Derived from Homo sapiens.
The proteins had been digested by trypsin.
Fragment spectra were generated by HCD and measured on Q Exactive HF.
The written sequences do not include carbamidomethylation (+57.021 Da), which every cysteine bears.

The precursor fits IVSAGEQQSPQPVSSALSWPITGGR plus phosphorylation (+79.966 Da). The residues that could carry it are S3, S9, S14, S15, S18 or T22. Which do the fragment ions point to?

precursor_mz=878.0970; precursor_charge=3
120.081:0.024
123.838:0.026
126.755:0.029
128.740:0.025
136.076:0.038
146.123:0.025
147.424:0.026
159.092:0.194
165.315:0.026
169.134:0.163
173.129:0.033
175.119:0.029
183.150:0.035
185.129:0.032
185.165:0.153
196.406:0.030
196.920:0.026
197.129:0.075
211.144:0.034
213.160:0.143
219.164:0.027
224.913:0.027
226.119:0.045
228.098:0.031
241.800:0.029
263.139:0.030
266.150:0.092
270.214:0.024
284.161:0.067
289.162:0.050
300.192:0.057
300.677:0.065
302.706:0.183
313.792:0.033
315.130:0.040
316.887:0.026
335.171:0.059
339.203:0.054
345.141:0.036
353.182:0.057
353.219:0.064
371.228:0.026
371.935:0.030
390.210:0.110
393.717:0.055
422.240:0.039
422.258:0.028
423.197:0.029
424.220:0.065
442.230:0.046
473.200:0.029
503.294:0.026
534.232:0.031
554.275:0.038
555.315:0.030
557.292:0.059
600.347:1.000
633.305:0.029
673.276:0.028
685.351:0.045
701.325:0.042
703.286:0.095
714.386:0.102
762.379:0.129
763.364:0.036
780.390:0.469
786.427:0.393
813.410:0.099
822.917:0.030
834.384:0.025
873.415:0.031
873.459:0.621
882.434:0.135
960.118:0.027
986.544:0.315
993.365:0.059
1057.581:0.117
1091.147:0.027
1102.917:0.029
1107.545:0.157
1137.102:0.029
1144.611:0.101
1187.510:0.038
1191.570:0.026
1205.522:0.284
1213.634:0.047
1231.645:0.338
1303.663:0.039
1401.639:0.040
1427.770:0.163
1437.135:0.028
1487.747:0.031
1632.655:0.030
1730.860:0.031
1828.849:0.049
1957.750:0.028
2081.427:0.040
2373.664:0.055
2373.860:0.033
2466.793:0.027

The site of modification is S9; the peptide is IVSAGEQQS[Phospho]PQPVSSALSWPITGGR. Looking at b11 at 1205.522, y12 at 1231.645 and y14 at 1427.770, the match is with S9, not with S14. Ion evidence (b3 at 300.192, b6 at 557.292 and b8 at 813.410) fits S9, not S3. A modification at S9 accounts for b11 at 1205.522, y12 at 1231.645 and y14 at 1427.770, whereas one at S15 does not.

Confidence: secure
Marked peaks:
159.092  imm W
169.134  PV-CO internal
175.119  y1
183.150  PI-CO internal
185.129  AL internal
185.165  a2
197.129  PV internal
211.144  PI internal
213.160  b2
226.119  PQ internal
266.150  PVS-H2O internal
284.161  PVS internal
289.162  y3
300.192  b3
300.677  y6 2+
315.130  GEQ internal
345.141  SAGE internal
353.219  b4-H2O
371.228  b4
390.210  y4
393.717  y7 2+
422.240  PQPV internal
442.230  PVSSA internal
503.294  y5
555.315  PVSSAL internal
557.292  b6
600.347  y6
685.351  b7
714.386  y14 2+
786.427  y7
813.410  b8
873.459  y8
882.434  b9-H3PO4
986.544  y9
1057.581  y10
1107.545  b11-H3PO4
1144.611  y11
1187.510  b11-H2O
1205.522  b11
1213.634  y12-H2O
1231.645  y12
1303.663  b13-H3PO4
1401.639  b13
1427.770  y14
1828.849  b18-H2O